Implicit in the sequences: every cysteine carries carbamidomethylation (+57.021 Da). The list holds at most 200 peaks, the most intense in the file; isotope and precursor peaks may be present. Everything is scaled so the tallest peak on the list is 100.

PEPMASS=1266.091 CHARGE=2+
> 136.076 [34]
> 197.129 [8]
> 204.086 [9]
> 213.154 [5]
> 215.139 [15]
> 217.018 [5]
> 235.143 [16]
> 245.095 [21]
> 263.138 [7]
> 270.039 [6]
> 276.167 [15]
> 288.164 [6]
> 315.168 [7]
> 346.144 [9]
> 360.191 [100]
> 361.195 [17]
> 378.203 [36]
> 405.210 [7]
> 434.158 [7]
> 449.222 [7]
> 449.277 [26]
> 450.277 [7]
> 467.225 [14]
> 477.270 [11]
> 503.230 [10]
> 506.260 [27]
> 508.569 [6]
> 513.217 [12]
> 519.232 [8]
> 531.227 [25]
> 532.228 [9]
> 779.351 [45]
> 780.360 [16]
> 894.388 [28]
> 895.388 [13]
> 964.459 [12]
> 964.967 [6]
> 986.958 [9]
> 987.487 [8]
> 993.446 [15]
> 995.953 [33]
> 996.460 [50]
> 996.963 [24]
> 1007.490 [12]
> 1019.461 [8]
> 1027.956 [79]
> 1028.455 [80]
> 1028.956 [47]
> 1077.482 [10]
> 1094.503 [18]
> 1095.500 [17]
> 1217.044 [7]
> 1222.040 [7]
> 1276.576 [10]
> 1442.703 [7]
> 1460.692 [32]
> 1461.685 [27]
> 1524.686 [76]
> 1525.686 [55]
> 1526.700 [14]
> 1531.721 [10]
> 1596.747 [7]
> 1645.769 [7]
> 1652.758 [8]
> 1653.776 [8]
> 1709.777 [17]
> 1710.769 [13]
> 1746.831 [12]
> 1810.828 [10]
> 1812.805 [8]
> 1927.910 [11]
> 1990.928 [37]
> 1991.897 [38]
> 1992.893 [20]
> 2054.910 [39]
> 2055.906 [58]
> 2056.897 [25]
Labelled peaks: 276.17 -> y(2); 405.21 -> y(3); 506.26 -> y(4); 779.35 -> y(7); 894.39 -> y(8); 993.45 -> y(9); 1094.50 -> y(10); 1524.69 -> y(14); 1652.76 -> y(16); 1709.78 -> y(17); 1810.83 -> y(18); 2054.91 -> y(20); 1027.96 -> y(20)++; 1077.48 -> y(21)++; 215.14 -> b(2); 378.20 -> b(3); 477.27 -> b(4); 1007.49 -> b(10); 1460.69 -> y(14)-CH4SO; 1531.72 -> y(15)-CH4SO; 1645.77 -> y(17)-CH4SO; 995.95 -> y(20)-CH4SO++; 1019.46 -> y(20)-NH3++; 197.13 -> b(2)-H2O; 360.19 -> b(3)-H2O; 449.28 -> a(4); 235.14 -> int(YV-CO); 245.10 -> int(PM[Oxidation]); 263.14 -> int(YV); 346.14 -> int(PM[Oxidation]T); 531.23 -> int(PM[Oxidation]TGGA); 136.08 -> imm. Y; 361.20 -> b(3)-H2O M+1; 450.28 -> a(4) M+1; 532.23 -> int(PM[Oxidation]TGGA) M+1; 780.36 -> y(7) M+1; 895.39 -> y(8) M+1; 996.46 -> y(20)-CH4SO++ M+1; 996.96 -> y(20)-CH4SO++ M+2; 1028.46 -> y(20)++ M+1; 1028.96 -> y(20)++ M+2; 1095.50 -> y(10) M+1; 1461.69 -> y(14)-CH4SO M+1; 1525.69 -> y(14) M+1; 1526.70 -> y(14) M+2; 1710.77 -> y(17) M+1; 2055.91 -> y(20) M+1; 2056.90 -> y(20) M+2
Putative peptide: ITYVPM[Oxidation]TGGAPSM[Oxidation]VTVDGTDTETR [high, 99%]
PTMs: oxidation on M6 and oxidation on M13; Matched intensity: 80%; Backbone bonds with an ion: 14 of 23; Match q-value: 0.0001; Observed mass: 2530.167 Da; Residues the ladder does not order: I1-T2, P5-M6, G9-A10, P11-V14, G18-D20, T23-R24

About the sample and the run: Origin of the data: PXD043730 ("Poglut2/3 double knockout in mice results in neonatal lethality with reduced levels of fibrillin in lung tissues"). The sample is from Mus musculus. Enzymatic digestion was performed using trypsin. Fragment spectra were generated by HCD and measured on Q Exactive.